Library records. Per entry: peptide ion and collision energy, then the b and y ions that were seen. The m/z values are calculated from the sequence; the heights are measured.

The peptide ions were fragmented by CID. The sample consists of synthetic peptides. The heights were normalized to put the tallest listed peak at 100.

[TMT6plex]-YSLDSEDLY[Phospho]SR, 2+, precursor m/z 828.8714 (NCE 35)
262.151(1) "y2"
393.234(12) "b1"
480.266(11) "b2"
505.181(5) "y3"
593.350(11) "b3"
618.265(75) "y4"
708.377(100) "b4"
733.292(18) "y5"
795.409(5) "b5"
862.334(1) "y6"
924.451(16) "b6"
949.366(82) "y7"
1039.478(78) "b7"
1064.393(12) "y8"
1152.562(11) "b8"
1177.477(7) "y9"
1264.509(15) "y10"
1395.592(4) "b9"
1482.624(4) "b10"

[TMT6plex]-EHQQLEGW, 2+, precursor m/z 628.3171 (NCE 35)
205.097(3) "y1"
262.119(4) "y2"
359.213(4) "b1"
376.698(31) "b4^2"
391.161(3) "y3"
433.240(34) "b5^2"
496.272(16) "b2"
497.761(100) "b6^2"
504.245(6) "y4"
526.272(65) "b7^2"
624.330(1) "b3"
752.389(18) "b4"
760.362(4) "y6"
865.473(21) "b5"
897.421(2) "y7"
994.516(7) "b6"
1051.537(2) "b7"

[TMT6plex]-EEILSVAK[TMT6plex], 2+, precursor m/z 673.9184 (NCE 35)
317.210(2) "y4^2"
359.213(17) "b1"
376.276(100) "y1"
430.294(100) "y6^2"
447.313(28) "y2"
488.255(29) "b2"
546.381(17) "y3"
601.339(27) "b3"
633.413(33) "y4"
714.424(20) "b4"
746.497(26) "y5"
801.456(17) "b5"
859.581(17) "y6"
900.524(9) "b6"
971.561(75) "b7"
988.624(14) "y7"

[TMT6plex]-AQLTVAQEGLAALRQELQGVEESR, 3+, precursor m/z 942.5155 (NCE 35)
262.151(1) "y2"
301.207(12) "b1"
391.194(11) "y3"
402.696(1) "y7^2"
429.266(32) "b2"
520.236(6) "y4"
523.759(1) "y9^2"
542.350(26) "b3"
587.789(1) "y10^2"
619.305(4) "y5"
643.398(34) "b4"
665.839(3) "y11^2"
676.326(20) "y6"
722.381(4) "y12^2"
742.466(43) "b5"
757.900(7) "y13^2"
793.418(6) "y14^2"
804.385(11) "y7"
813.503(40) "b6"
826.488(16) "b14^2"
849.960(3) "y15^2"
878.471(64) "y16^2"
890.518(10) "b15^2"
917.469(40) "y8"
941.562(7) "b7"
955.039(35) "b16^2"
1007.022(8) "y18^2"
1011.581(13) "b17^2"
1042.540(39) "y19^2"
1046.511(14) "y9"
1070.604(37) "b8"
1075.610(33) "b18^2"
1092.074(43) "y20^2"
1104.121(21) "b19^2"
1127.626(18) "b9"
1142.598(83) "y21^2"
1153.655(39) "b20^2"
1174.570(23) "y10"
1199.140(65) "y22^2"
1218.176(79) "b21^2"
1240.710(13) "b10"
1263.170(64) "y23^2"
1282.698(100) "b22^2"
1311.747(14) "b11"
1326.214(23) "b23^2"
1330.671(1) "y11"
1382.784(8) "b12"
1495.868(9) "b13"
1755.935(2) "y16"

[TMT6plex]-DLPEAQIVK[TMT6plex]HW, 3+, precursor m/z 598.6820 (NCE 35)
205.097(2) "y1"
342.156(31) "y2"
345.197(5) "b1"
350.211(6) "y3^2"
399.745(15) "y4^2"
456.287(11) "y5^2"
458.281(16) "b2"
520.316(2) "y6^2"
555.835(27) "y7^2"
668.882(5) "y9^2"
684.377(47) "b4"
699.414(32) "y3"
725.424(7) "y10^2"
726.945(100) "b9^2"
755.414(13) "b5"
795.474(13) "b10^2"
798.482(31) "y4"
883.472(32) "b6"
911.566(10) "y5"
996.556(10) "b7"
1039.625(1) "y6"
1095.625(4) "b8"

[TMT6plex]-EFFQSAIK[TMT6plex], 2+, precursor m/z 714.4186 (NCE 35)
359.213(83) "b1"
376.276(100) "y1"
489.360(56) "y2"
506.281(66) "b2"
560.397(43) "y3"
647.429(97) "y4"
653.350(62) "b3"
775.488(45) "y5"
781.408(70) "b4"
868.440(41) "b5"
922.556(78) "y6"
939.477(66) "b6"
1052.561(64) "b7"
1069.624(74) "y7"

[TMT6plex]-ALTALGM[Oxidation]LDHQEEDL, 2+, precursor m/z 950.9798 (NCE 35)
301.207(4) "b1"
414.291(8) "b2"
515.339(11) "b3"
586.376(21) "b4"
633.273(6) "y5"
634.847(14) "b10^2"
658.295(3) "y11^2"
698.876(29) "b11^2"
699.460(43) "b5"
744.338(3) "y13^2"
756.482(18) "b6"
763.398(34) "b12^2"
770.332(29) "y6"
800.880(2) "y14^2"
827.919(45) "b13^2"
885.358(100) "y7"
903.517(13) "b7"
998.443(7) "y8"
1016.601(12) "b8"
1131.628(35) "b9"
1145.478(3) "y9"
1202.499(12) "y10"
1268.687(15) "b10"
1315.583(5) "y11"
1386.621(4) "y12"
1396.746(1) "b11"
1487.668(4) "y13"
1600.752(2) "y14"